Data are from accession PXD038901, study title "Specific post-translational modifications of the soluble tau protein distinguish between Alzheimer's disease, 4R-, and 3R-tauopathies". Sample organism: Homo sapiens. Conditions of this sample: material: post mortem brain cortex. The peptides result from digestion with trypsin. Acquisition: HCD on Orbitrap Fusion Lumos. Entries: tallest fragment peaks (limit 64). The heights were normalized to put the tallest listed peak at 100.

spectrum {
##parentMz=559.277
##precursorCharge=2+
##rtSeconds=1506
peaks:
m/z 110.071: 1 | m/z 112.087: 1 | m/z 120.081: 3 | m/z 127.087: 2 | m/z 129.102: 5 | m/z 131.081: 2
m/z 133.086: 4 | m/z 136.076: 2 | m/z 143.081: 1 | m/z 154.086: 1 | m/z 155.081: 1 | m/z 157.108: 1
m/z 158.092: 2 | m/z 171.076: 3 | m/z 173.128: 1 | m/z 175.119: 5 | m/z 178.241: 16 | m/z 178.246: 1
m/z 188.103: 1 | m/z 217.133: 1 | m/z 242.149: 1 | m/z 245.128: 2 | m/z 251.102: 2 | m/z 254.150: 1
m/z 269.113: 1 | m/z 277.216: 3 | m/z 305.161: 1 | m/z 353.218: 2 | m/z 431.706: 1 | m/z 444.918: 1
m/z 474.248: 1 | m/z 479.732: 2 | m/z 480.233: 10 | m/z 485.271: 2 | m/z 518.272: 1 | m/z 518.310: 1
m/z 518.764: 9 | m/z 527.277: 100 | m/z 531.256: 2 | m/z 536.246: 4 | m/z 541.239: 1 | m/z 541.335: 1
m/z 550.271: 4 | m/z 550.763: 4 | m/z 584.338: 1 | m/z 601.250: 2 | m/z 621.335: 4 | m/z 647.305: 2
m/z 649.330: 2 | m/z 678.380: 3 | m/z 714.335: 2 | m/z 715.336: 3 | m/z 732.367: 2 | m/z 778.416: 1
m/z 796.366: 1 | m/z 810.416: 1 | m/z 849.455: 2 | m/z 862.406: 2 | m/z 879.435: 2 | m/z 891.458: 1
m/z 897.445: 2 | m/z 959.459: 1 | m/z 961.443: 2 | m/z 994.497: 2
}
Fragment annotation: 175.119 is y1 +R, 961.443 is y7, 536.246 is b4, 649.330 is b5 +I, 796.366 is b6 +M[Oxidation], 157.108 is y1-18, 158.092 is y1-17, 305.161 is y2-17, 518.310 is y4-64, 810.416 is y6-64, 897.445 is y7-64, 732.367 is b6-64, 879.435 is b7-64, 621.335 is a5, 527.277 is prec-64^2, 550.271 is prec-18^2, 550.763 is prec-17^2, 112.087 is imm(R-17), 120.081 is imm(F), 136.076 is imm(Y)
Top candidate: RSYEIM[Oxidation]FR
Confidence: strong
Could also be: none in contention
Molecular formula: C49H76N14O14S
Taxon: Homo sapiens
Order not shown by the fragments: S2-E4